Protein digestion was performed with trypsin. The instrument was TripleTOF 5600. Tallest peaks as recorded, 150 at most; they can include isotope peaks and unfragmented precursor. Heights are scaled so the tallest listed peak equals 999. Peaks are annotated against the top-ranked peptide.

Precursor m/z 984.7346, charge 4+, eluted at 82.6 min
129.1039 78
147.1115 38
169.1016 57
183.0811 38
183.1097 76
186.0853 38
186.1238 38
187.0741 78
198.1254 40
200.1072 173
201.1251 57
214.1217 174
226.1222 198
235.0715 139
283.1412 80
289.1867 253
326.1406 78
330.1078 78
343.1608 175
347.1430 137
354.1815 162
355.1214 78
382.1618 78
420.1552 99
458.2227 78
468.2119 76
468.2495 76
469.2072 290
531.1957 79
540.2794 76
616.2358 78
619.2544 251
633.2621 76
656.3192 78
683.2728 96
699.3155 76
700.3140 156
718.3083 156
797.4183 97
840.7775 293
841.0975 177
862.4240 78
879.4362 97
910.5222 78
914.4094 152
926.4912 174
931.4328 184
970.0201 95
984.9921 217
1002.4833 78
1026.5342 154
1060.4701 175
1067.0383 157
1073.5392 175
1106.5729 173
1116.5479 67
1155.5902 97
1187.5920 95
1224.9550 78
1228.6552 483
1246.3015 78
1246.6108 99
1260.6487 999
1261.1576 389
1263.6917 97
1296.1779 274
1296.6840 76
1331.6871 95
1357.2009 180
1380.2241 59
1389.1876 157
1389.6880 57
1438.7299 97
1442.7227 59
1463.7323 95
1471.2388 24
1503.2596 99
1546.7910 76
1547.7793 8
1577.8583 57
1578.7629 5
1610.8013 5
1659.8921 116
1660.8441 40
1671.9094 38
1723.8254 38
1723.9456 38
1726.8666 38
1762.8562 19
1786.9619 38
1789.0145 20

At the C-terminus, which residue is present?
Residue: lysine (K).

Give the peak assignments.
- y(1)-H2O, 129.1039
- y(1), 147.1115
- internal VN-CO, 186.1238
- internal DA, 187.0741
- b(2), 200.1072
- y(2)-NH3, 201.1251
- internal VN, 214.1217
- b(3)-CH4SO, 283.1412
- y(3), 289.1867
- b(3)-NH3, 330.1078
- internal NVE, 343.1608
- b(3), 347.1430
- internal PQQ, 354.1815
- internal QM(+15.99)SG, 420.1552
- internal PQQD, 469.2072
- b(6), 619.2544
- b(7)-H2O, 700.3140
- b(7), 718.3083
- y(22)+++, 840.7775
- y(15)++, 862.4240
- b(9)-NH3, 914.4094
- y(16)++, 926.4912
- b(9), 931.4328
- y(17)++, 970.0201
- y(27)+++, 1002.4833
- y(18)++, 1026.5342
- b(10), 1060.4701
- y(29)+++, 1073.5392
- y(30)+++, 1106.5729
- y(22)-CH4SO++, 1228.6552
- y(34)+++, 1246.3015
- y(22)++, 1260.6487
- y(22)++ isotope, 1261.1576
- y(11), 1263.6917
- y(23)++, 1296.1779
- y(23)++ isotope, 1296.6840
- y(24)++, 1331.6871
- y(25)-CH4SO++, 1357.2009
- y(25)++, 1389.1876
- y(25)++ isotope, 1389.6880
- y(26)++, 1438.7299
- y(13), 1463.7323
- y(27)++, 1503.2596
- y(14)-CH4SO, 1546.7910
- y(14), 1610.8013

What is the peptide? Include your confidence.
1. AQM(+15.99)SGQVNVEVDAAPQQDLSKIM(+15.99)AEIRDQYEAVAAK, probability 0.99

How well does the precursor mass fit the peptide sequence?
Expected m/z 984.7333; deviation +1.3 ppm.

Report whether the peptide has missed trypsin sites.
2, after K21 and R27.

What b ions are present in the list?
b2, b3, b6, b7, b9 and b10.